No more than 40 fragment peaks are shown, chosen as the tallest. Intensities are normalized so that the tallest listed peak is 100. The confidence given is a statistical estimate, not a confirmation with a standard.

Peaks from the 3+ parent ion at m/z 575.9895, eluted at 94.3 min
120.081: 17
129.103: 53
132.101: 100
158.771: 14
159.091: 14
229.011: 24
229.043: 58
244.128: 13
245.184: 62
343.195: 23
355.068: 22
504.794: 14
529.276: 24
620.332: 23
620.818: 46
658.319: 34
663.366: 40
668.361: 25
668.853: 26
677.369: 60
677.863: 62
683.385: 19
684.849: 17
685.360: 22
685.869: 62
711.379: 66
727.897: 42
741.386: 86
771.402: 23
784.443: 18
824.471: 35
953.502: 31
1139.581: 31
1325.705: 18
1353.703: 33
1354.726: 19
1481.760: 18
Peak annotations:
- y1, 132.101
- imm(W), 159.091
- b2, 244.128
- y2, 245.184
- b3, 343.195
- b4, 529.276
- b10(2+), 620.818
- b5, 658.319
- b11-H2O(2+), 668.361
- b11-NH3(2+), 668.853
- b11(2+), 677.369
- y11-H2O(2+), 683.385
- int PRESLQ, 711.379
- b12(2+), 741.386
- b6, 771.402
- b11, 1353.703
- b12, 1481.760
Assignment: KDVWEIPRESLQLI
Estimated confidence: high, 99%
Other possibilities: n/a
Mods: none
Calculated monoisotopic mass: 1724.9461 Da
Precursor error: +0.3 ppm
Intensity explained: 52%
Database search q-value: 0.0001
From protein: Tyrosine-protein kinase Fyn (FYN, P06241)
Residues: 261-274
Protein's organism: Homo sapiens

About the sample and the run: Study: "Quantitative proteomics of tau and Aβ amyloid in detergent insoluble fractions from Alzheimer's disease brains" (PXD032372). The sample was sourced from Homo sapiens. Sample conditions: material: frontal cortex; clinical group: Alzheimer's disease. Protein digestion was performed with Lys-N. Instrument used: Orbitrap Eclipse. Fragmentation used: HCD.